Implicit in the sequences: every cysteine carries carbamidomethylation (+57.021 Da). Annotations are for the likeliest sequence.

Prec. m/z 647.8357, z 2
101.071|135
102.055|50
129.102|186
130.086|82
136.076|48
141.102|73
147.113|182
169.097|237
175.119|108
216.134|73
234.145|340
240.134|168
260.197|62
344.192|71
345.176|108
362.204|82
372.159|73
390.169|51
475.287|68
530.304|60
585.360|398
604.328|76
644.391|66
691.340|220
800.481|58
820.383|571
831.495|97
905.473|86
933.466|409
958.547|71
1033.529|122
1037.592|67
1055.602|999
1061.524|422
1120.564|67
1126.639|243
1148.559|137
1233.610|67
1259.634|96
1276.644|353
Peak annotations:
y(1) +K	147.113
y(2) +S	234.145
y(3) +Q	362.204
y(4) +I	475.287
y(5) +E	604.328
b(5)	691.340
b(6) +E	820.383
b(7) +I	933.466
b(8) +Q	1061.524
b(9) +S	1148.559
y(1)-H2O	129.102
y(1)-NH3	130.086
y(2)-H2O	216.134
y(3)-H2O	344.192
y(3)-NH3	345.176
a(7)	905.473
a(8)	1033.529
a(9)	1120.564
imm Q	101.071
imm E	102.055
imm Y	136.076
Peptide call: [Acetyl]-RLTYDEIQSK
Match probability: 0.65
Not ruled out: anything else (prob. 0.35)

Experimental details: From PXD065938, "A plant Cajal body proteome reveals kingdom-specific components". The specimen is from Nicotiana benthamiana. Recorded for this sample: material: leaf nuclear fractions and isolated Cajal bodies; extract: fluorescence-activated sorted nuclei and particles, crosslink reversed; method: label-free, Orbitrap Exploris 480, top20 HCD; pooled peak list. The proteins underwent trypsin digestion. Where isotope peaks gave a fragment's charge, it was converted to its singly charged m/z.